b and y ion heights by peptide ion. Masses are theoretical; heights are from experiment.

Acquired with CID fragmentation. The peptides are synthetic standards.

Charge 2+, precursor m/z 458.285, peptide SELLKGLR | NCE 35
175.12 11 y_1
217.08 55 b_2
237.16 4 y_4++
286.18 2 b_5++
288.20 2 y_2
293.71 6 y_5++
330.17 79 b_3
345.22 100 y_3
350.25 79 y_6++
414.77 19 y_7++
443.25 39 b_4
473.32 89 y_4
586.40 73 y_5
699.49 39 y_6
741.45 7 b_7
828.53 1 y_7

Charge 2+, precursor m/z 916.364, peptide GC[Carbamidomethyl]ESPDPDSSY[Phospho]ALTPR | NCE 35
272.17 12 y_2
347.10 3 b_3
373.22 19 y_3
434.13 14 b_4
486.30 6 y_4
487.72 2 y_8++
531.19 1 b_5
545.23 1 y_9++
557.34 11 y_5
593.76 10 y_10++
646.21 25 b_6
651.27 7 y_11++
699.80 66 y_12++
743.27 51 b_7
800.37 10 y_6
807.84 16 y_14++
858.29 34 b_8
887.40 23 y_7
887.85 9 y_15++
945.33 5 b_9
974.43 24 y_8
1032.36 6 b_10
1089.46 5 y_9
1186.51 100 y_10
1275.39 4 b_11
1301.54 11 y_11
1346.42 6 b_12
1398.59 52 y_12
1459.51 19 b_13
1485.63 9 y_13
1560.56 25 b_14
1657.61 2 b_15

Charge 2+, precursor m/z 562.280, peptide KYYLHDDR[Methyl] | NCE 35
189.13 57 y_1
278.63 6 y_4++
292.17 8 b_2
304.16 86 y_2
335.17 5 y_5++
410.70 2 b_6++
416.70 9 y_6++
419.19 30 y_3
455.23 7 b_3
468.22 16 b_7++
498.23 100 y_7++
556.25 37 y_4
568.31 8 b_4
669.33 35 y_5
705.37 12 b_5
820.40 74 b_6
832.39 67 y_6
935.43 67 b_7
995.46 38 y_7